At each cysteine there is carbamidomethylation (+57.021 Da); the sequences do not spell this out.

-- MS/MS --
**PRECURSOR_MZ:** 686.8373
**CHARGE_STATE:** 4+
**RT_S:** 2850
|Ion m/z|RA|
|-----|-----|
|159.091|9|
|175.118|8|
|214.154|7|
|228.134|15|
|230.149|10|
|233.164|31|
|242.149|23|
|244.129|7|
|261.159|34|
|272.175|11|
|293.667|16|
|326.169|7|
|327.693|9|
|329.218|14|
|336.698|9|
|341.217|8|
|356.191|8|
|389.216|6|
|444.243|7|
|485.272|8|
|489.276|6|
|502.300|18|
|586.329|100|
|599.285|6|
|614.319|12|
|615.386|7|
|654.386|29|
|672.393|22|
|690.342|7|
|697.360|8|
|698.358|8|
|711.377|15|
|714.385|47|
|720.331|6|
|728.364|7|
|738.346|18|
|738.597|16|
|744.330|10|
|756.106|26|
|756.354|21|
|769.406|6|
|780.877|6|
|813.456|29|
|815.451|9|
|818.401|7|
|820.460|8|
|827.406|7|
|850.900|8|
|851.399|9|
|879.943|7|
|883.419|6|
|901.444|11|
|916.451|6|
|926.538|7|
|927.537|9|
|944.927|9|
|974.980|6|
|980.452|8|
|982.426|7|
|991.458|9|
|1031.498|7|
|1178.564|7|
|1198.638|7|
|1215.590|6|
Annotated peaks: 672.393: y6 | 336.698: y6++ | 827.406: y14++ | 261.159: b2 | 502.300: b4 | 615.386: b5 | 230.149: y2-H2O | 329.218: y3-H2O | 444.243: y4-H2O | 654.386: y6-H2O | 327.693: y6-H2O++ | 769.406: y7-H2O | 1031.498: y9-H2O | 1178.564: y10-H2O | 818.401: y14-H2O++ | 883.419: y15-NH3++ | 991.458: y17-NH3++ | 485.272: b4-NH3 | 233.164: a2 | 326.169: internal-DPL | 389.216: internal-FIQ
Candidate sequences: {"LFIQIMDTEDVDKFDFDPLDVTK": 0.60}
Precursor neutral mass: 2743.320 Da

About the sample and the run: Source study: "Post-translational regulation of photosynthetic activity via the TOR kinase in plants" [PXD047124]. Sample: Nicotiana benthamiana. The sample: material: leaf; treatment: vehicle (DMSO). The peptides result from digestion with trypsin. The measurements used Q Exactive as the mass spectrometer and HCD for fragmentation.